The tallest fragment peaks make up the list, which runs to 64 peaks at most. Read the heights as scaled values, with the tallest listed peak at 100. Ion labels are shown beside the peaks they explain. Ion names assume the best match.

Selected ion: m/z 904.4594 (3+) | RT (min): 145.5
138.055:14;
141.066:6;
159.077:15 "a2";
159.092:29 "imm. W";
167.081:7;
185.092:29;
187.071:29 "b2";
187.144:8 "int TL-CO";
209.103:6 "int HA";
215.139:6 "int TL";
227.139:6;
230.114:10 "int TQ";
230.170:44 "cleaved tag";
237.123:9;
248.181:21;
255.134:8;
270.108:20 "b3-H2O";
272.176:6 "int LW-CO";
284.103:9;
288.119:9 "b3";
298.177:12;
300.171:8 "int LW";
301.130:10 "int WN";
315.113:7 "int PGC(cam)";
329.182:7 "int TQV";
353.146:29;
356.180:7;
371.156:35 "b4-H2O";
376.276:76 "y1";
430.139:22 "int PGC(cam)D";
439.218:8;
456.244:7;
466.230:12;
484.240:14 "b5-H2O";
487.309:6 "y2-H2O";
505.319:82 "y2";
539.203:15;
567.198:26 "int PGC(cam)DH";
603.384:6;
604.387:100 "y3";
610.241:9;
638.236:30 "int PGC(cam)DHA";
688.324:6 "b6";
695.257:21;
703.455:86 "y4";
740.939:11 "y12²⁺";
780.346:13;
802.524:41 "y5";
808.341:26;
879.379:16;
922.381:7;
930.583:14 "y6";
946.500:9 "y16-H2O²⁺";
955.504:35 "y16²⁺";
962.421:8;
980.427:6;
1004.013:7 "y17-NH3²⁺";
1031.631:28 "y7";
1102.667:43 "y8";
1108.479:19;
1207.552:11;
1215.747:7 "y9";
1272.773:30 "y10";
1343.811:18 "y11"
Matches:
* GETTLWNPGC(cam)DHAGIATQVVVEK(tmt) 99%
Molecular formula: C115[13C]4H188N31[15N]O38S
Error: -0.9 ppm
Share of listed intensity explained: 73%
Backbone bonds with an ion: 16 of 22
Source protein: Valine--tRNA ligase (VARS1, P26640)
Organism: Homo sapiens
Measured neutral mass: 2710.356 Da

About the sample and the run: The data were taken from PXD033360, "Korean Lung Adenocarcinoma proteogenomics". The biological material was derived from Homo sapiens. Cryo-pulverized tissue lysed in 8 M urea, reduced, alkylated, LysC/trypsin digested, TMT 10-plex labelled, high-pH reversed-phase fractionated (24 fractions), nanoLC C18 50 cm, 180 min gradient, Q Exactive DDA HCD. Sample conditions: material: lung tissue; clinical group: never-smoker lung adenocarcinoma without EGFR or ALK alteration; extract: tryptic peptides, high-pH reversed-phase fraction, global proteome; fraction: 1. Peptides were produced with trypsin as the protease. Fragmentation: HCD; instrument: Q Exactive.